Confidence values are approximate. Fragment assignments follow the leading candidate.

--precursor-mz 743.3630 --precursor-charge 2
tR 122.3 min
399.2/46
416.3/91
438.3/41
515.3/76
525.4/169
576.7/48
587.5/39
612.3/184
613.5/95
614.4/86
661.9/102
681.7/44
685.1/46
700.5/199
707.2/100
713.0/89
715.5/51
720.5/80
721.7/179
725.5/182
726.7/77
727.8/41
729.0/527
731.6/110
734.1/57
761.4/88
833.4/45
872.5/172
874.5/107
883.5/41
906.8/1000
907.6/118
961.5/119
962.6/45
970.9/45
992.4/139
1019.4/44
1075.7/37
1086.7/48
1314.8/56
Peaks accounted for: y(3) (438.3); b(4) (515.3); y(4) (525.4); y(5) (612.3); y(5) M+1 (613.5); y(6) (725.5); y(6) M+1 (726.7); b(6) (761.4); y(7) (872.5); b(7) (874.5); b(8) (961.5); b(8) M+1 (962.6); y(9) (1086.7); y(11) (1314.8)
Leading candidate: (carb)-QLDDVFLSSYQK (confidence 90%)
Molecular formula: C66H100N16O23 | Monoisotopic mass: 1484.7147 Da | Precursor error: -2.2 ppm | Explained intensity: 30% | Bond coverage: 8 of 11 | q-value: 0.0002 | Species: Bacillus subtilis | Neutral mass: 1484.711 Da

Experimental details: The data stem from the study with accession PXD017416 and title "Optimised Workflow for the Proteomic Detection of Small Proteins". The sample is from Bacillus subtilis subsp. subtilis str. 168. Sample details: strain: 168 trp+; material: cells; extract: Lys-C digest; method: LTQ Orbitrap Elite, CID. For these spectra the fragmentation method was CID. Low-resolution MS/MS; allow 0.5 m/z on fragment masses.